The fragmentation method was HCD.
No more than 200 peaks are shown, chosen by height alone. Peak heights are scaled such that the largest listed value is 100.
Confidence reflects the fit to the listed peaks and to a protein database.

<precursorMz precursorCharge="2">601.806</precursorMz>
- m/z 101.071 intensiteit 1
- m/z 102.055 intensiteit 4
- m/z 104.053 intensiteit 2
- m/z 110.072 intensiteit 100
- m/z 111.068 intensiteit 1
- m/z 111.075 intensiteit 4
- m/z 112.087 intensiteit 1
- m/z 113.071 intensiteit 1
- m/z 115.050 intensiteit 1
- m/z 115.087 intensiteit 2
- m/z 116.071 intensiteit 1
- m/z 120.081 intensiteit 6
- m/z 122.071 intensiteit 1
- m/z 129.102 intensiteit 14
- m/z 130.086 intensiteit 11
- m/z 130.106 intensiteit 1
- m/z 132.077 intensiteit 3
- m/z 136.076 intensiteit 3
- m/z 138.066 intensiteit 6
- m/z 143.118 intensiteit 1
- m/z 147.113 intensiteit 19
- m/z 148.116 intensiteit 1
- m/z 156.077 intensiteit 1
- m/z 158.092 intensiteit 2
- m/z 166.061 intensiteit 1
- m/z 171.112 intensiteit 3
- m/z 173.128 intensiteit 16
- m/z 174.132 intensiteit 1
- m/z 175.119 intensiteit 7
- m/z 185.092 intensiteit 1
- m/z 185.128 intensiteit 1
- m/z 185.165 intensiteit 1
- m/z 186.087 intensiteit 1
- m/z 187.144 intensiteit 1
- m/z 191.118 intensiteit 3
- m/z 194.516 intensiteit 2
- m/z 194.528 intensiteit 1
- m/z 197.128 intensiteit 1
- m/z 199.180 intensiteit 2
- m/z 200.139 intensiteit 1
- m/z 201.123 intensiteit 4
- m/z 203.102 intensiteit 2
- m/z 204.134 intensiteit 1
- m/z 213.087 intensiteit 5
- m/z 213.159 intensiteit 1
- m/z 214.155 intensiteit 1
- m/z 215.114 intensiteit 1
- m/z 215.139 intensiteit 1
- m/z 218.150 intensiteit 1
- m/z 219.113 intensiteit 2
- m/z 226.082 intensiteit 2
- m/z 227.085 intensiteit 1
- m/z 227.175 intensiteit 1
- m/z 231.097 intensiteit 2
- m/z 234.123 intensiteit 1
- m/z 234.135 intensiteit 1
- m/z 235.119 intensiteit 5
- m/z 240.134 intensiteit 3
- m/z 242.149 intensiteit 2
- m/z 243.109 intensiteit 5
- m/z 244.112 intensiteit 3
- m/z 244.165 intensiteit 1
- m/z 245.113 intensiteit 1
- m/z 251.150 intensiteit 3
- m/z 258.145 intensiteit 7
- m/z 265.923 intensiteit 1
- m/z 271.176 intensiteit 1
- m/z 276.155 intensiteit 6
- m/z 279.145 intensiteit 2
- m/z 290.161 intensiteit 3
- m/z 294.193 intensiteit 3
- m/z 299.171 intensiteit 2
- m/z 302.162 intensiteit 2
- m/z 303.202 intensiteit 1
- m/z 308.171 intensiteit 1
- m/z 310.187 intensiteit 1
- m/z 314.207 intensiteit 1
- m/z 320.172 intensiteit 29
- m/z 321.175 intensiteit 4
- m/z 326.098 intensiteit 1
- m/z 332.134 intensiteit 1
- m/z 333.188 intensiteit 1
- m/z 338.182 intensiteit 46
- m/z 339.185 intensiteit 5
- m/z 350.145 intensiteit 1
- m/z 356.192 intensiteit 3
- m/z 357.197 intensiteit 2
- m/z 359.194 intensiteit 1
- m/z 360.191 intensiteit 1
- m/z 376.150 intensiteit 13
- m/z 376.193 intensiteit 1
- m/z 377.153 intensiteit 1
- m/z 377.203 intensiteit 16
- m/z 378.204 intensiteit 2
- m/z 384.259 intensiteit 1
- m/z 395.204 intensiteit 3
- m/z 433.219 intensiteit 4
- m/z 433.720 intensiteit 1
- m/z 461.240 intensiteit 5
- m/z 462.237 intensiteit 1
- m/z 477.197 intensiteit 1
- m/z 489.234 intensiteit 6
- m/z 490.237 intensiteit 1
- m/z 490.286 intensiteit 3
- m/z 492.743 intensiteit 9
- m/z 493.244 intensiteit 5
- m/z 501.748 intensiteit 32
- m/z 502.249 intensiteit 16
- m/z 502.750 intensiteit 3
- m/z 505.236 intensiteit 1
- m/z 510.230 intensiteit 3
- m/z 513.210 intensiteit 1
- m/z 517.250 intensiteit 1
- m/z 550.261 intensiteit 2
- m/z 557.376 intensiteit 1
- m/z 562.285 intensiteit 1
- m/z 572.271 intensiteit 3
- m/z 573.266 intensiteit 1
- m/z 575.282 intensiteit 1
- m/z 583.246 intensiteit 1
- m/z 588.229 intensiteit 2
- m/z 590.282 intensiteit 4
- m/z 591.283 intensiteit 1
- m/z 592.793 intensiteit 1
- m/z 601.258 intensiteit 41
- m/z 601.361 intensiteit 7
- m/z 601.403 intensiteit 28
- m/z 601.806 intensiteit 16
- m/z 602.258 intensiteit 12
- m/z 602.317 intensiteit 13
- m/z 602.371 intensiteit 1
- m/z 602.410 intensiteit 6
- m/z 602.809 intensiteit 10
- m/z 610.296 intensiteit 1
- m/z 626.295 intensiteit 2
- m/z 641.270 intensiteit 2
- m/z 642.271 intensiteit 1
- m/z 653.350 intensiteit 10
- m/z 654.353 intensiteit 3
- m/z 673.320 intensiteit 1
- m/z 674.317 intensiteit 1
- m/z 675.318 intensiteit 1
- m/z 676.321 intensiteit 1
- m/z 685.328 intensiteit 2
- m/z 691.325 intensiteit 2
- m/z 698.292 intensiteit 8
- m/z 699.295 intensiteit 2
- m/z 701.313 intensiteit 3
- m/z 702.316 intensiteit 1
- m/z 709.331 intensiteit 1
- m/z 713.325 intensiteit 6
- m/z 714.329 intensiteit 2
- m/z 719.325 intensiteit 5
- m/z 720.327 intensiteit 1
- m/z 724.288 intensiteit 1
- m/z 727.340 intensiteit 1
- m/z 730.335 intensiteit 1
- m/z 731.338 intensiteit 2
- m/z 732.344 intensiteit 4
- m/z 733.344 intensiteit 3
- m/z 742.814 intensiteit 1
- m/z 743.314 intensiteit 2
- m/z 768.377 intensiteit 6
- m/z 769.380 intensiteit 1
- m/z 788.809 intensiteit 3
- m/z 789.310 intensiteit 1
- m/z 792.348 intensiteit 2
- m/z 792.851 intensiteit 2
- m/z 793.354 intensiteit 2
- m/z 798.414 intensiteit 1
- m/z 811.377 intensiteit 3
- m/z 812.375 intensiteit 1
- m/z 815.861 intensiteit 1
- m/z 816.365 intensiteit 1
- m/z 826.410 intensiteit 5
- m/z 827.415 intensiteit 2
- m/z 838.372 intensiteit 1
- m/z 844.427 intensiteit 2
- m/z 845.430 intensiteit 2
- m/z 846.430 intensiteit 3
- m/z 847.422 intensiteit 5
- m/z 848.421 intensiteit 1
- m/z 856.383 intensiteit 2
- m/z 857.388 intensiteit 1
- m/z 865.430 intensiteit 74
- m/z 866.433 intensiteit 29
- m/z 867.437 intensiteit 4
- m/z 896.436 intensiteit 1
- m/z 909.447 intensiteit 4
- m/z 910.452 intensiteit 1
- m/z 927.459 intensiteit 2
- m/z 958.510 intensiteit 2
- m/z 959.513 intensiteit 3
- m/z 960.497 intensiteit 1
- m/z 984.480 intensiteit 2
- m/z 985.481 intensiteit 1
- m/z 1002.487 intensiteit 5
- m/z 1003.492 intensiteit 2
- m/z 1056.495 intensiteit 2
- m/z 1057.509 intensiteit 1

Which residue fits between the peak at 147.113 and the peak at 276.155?
Between the peaks lies a gap of 129.042, matching glutamate (E), for which the residue mass is 129.043.

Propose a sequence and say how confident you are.
SLHPDYITEK (secure)

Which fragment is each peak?
147.113 → y1
276.155 → y2
377.203 → y3
490.286 → y4
653.350 → y5
768.377 → y6
865.430 → y7
433.219 → y7^2
1002.487 → y8
501.748 → y8^2
201.123 → b2
338.182 → b3
550.261 → b5
713.325 → b6
826.410 → b7
927.459 → b8
1056.495 → b9
129.102 → y1-18
130.086 → y1-17
258.145 → y2-18
359.194 → y3-18
847.422 → y7-18
984.480 → y8-18
492.743 → y8-18^2
320.172 → b3-18
909.447 → b8-18
173.128 → a2
310.187 → a3
685.328 → a6
798.414 → a7
601.806 → p^2
185.092 → internal PD-28
187.144 → internal IT-28
197.128 → internal IT-18
203.102 → internal TE-28
213.087 → internal PD
215.139 → internal IT
231.097 → internal TE
235.119 → internal HP
251.150 → internal LH
350.145 → internal HPD
360.191 → internal YIT-18
376.150 → internal PDY
378.204 → internal YIT
489.234 → internal PDYI
513.210 → internal HPDY
590.282 → internal PDYIT
719.325 → internal PDYITE
102.055 → imm E
110.072 → imm H
136.076 → imm Y
111.075 → imm H M+1
130.106 → y1-18 M+1
148.116 → y1 M+1
174.132 → a2 M+1
321.175 → b3-18 M+1
339.185 → b3 M+1
377.153 → internal PDY M+1
433.720 → y7^2 M+1
490.237 → internal PDYI M+1
493.244 → y8-18^2 M+1
502.249 → y8^2 M+1
502.750 → y8^2 M+2
591.283 → internal PDYIT M+1
654.353 → y5 M+1
714.329 → b6 M+1
720.327 → internal PDYITE M+1
769.380 → y6 M+1
827.415 → b7 M+1
848.421 → y7-18 M+1
866.433 → y7 M+1
867.437 → y7 M+2
910.452 → b8-18 M+1
985.481 → y8-18 M+1
1003.492 → y8 M+1

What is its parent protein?
3-galactosyl-N-acetylglucosaminide 4-alpha-L-fucosyltransferase FUT3 (FUT3, P21217), residues 250 to 259; number of other genes with the same peptide: 2.